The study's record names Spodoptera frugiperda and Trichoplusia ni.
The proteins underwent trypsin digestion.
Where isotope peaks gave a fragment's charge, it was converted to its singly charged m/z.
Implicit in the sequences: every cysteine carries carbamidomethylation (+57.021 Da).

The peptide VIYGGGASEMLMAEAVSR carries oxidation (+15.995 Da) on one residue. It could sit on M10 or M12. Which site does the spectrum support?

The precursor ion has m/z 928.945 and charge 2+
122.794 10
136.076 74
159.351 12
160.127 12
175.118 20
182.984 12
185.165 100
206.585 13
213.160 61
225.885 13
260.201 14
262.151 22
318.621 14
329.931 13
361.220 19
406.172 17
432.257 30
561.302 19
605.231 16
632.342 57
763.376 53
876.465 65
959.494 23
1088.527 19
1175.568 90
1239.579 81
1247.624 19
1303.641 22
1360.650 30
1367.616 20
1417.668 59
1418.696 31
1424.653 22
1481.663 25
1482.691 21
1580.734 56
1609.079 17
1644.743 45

Position of the modification: M10. Written out: VIYGGGASEM[+15.9949]LMAEAVSR. A modification at M10 accounts for y7 at 763.376 and y8 at 876.465, whereas one at M12 does not.

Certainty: 0.99
Peak identities: 175.118 [y1], 262.151 [y2], 361.220 [y3], 432.257 [y4], 561.302 [y5], 632.342 [y6], 763.376 [y7], 876.465 [y8], 1239.579 [y11], 1367.616 [y13], 1424.653 [y14], 1481.663 [y15], 1644.743 [y16], 213.160 [b2], 959.494 [y9-64], 1175.568 [y11-64], 1303.641 [y13-64], 1360.650 [y14-64], 1417.668 [y15-64], 1580.734 [y16-64], 185.165 [a2], 136.076 [imm(Y)]